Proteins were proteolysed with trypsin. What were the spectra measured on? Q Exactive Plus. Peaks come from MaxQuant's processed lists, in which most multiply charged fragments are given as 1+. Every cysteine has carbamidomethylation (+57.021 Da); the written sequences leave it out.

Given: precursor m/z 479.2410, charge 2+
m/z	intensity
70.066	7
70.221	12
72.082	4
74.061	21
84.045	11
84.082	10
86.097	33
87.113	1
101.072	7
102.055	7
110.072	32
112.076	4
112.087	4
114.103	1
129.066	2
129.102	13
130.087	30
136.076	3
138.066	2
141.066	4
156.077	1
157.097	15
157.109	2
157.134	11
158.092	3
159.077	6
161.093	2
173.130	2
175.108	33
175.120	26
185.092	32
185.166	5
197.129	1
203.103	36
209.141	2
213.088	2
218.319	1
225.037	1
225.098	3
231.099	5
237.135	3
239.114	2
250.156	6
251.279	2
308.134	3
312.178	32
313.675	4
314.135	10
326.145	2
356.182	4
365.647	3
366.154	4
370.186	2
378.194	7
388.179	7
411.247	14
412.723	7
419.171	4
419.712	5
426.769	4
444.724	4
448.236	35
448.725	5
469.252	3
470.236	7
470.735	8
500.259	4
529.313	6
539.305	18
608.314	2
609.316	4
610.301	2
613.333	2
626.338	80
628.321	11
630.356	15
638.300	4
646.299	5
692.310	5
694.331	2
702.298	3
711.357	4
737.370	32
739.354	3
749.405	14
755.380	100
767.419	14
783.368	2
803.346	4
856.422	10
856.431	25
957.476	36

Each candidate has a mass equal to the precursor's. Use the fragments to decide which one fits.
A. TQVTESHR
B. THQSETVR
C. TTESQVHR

C, i.e. TTESQVHR. Ion types: b and y; matched: 5 for A, 4 for B and 13 for C.

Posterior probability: 99%
Marked peaks: 175.120: y1 | 312.178: y2 | 411.247: y3 | 539.305: y4 | 626.338: y5 | 313.675: y5 2+ | 755.380: y6 | 378.194: y6 2+ | 856.431: y7 | 203.103: b2 | 419.171: b4 | 646.299: b6 | 783.368: b7 | 157.109: y1-H2O | 158.092: y1-NH3 | 609.316: y5-NH3 | 737.370: y6-H2O | 419.712: y7-H2O 2+ | 185.092: b2-H2O | 314.135: b3-H2O | 74.061: a1 | 175.108: a2 | 470.236: p-H2O 2+ | 470.735: p-NH3 2+ | 957.476: p | 209.141: VH-CO internal | 213.088: TE-H2O internal | 231.099: TE internal | 237.135: VH internal | 72.082: Imm-V | 84.045: Imm-E-H2O | 101.072: Imm-Q | 102.055: Imm-E | 110.072: Imm-H | 112.087: Imm-R-NH3